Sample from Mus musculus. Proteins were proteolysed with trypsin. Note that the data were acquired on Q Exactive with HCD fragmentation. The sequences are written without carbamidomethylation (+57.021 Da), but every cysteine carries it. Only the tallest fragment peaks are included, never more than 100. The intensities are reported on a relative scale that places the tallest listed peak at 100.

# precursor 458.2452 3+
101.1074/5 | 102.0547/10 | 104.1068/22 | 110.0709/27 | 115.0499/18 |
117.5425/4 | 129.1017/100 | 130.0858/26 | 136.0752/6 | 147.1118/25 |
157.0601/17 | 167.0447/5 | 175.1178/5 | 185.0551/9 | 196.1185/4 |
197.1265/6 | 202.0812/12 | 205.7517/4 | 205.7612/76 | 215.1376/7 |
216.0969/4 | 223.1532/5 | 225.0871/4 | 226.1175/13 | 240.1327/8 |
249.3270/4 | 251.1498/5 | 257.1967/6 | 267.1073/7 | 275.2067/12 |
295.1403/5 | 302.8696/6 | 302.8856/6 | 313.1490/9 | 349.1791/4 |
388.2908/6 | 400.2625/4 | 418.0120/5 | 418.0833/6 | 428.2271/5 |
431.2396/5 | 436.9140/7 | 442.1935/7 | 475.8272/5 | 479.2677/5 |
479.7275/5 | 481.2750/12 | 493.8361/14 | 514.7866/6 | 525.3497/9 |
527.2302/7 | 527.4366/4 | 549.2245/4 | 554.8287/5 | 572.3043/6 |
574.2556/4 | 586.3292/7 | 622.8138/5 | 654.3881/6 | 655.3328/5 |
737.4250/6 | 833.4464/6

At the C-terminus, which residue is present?
K (lysine).

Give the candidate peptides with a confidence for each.
SNKEIM[Oxidation]EHIKK
Confidence: 99%

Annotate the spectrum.
101.1074 -> K immonium | 102.0547 -> E immonium | 110.0709 -> H immonium | 129.1017 -> y1-H2O | 130.0858 -> y1-NH3 | 147.1118 -> y1 | 185.0551 -> b2-NH3 | 202.0812 -> b2 | 257.1967 -> y2-H2O | 275.2067 -> y2 | 313.1490 -> b3-NH3 | 388.2908 -> y3 | 436.9140 -> prec-CH4SO 3+ | 442.1935 -> b4-NH3 | 525.3497 -> y4 | 527.2302 -> int. IM[Oxidation]EH | 572.3043 -> b5 | 586.3292 -> y9 2+ | 654.3881 -> y5 | 737.4250 -> y6-CH4SO

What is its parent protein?
Small ribosomal subunit protein mS25 (Mrps25, Q9D125), residues 94 to 104.

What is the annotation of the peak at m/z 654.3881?
That peak, m/z 654.3881, is y5: the last 5 residues (EHIKK), charge 1+.

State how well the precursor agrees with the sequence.
m/z (calc) = 458.2466; error = -3.1 ppm.